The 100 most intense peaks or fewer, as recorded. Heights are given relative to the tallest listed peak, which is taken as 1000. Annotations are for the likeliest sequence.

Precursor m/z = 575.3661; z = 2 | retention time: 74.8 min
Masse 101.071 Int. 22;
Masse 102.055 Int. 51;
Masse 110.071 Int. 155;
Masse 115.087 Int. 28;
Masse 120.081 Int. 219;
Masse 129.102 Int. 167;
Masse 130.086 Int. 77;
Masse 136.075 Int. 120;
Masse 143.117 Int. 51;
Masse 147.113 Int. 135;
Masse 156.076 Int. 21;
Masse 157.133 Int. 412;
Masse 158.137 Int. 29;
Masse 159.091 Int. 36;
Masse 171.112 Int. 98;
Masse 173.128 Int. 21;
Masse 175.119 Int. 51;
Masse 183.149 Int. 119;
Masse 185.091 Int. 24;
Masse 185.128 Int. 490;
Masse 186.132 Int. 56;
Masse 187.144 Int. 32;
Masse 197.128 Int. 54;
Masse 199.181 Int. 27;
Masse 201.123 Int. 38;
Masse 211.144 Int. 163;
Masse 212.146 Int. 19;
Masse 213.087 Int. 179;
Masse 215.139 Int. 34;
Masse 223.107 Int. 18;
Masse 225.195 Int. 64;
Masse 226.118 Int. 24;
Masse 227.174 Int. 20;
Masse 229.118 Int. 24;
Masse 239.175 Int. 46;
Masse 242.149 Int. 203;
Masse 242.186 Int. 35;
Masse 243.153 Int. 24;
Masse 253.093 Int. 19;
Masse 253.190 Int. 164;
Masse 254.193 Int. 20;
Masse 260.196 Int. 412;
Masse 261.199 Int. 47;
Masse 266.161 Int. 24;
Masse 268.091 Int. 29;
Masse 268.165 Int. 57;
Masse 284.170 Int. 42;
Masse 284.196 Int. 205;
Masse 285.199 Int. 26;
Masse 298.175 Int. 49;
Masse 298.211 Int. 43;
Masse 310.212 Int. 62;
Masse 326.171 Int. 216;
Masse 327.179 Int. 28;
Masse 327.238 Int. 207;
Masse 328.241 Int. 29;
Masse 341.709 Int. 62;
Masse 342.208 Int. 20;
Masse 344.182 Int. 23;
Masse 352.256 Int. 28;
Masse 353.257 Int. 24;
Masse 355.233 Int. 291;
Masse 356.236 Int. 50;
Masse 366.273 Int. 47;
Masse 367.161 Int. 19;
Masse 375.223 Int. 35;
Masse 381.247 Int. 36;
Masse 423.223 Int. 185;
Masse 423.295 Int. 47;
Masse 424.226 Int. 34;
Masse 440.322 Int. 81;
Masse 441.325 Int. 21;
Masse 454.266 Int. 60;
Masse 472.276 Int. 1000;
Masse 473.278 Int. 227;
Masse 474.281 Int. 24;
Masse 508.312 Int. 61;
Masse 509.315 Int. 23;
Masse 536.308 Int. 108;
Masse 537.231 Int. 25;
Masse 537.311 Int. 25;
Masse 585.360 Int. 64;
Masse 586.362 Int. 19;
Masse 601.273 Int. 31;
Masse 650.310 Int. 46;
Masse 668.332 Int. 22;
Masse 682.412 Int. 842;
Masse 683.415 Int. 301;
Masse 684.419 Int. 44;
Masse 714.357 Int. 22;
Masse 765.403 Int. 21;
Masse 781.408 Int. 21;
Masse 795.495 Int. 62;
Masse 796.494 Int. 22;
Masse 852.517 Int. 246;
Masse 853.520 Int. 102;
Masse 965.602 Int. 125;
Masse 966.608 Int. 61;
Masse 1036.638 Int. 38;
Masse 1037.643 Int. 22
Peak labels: y4 = 472.276, y6 = 682.412, b2 = 185.128, a2 = 157.133, y2 = 260.196, y6 13C = 683.415, b4 = 355.233, y8 = 852.517, y4 13C = 473.278, internal LPD = 326.171, a4 = 327.238, internal LGL = 284.196, internal ALG = 242.149, internal PLPD = 423.223, internal PD = 213.087, y1-H2O = 129.102, internal LP = 211.144, y1 = 147.113, y9 = 965.602, internal LP-CO = 183.149, internal PLPDI = 536.308, y8 13C = 853.520, internal LG = 171.112, y1-NH3 = 130.086, y5 = 585.360, y7 = 795.495, y6++ = 341.709, y9 13C = 966.608, y4-H2O = 454.266, internal GLP = 268.165, b2 13C = 186.132, internal LG-CO = 143.117, b4 13C = 356.236, y2 13C = 261.199, y6 13C2 = 684.419, b3 = 298.211, internal DI-CO = 201.123, y10 = 1036.638, internal LGLP = 381.247, y3 = 375.223, y2-H2O = 242.186, internal PLPD 13C = 424.226, a2 13C = 158.137, a4 13C = 328.241, internal LGL 13C = 285.199, internal PLPDI 13C = 537.311, internal ALG 13C = 243.153, internal DI = 229.118, y4 13C2 = 474.281, internal PD-CO = 185.091, y7 13C = 796.494, y10 13C = 1037.643, y6++ 13C = 342.208, internal LP 13C = 212.146, y5 13C = 586.362
Candidate: LALGLPLPDIK
ID confidence: almost certain
Mods: none | Mass error: +0.7 ppm | Neutral mass: 1148.718 Da

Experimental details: Sample: Drosophila melanogaster. The protease here was trypsin. MS2 spectra: HCD, acquired on Q Exactive.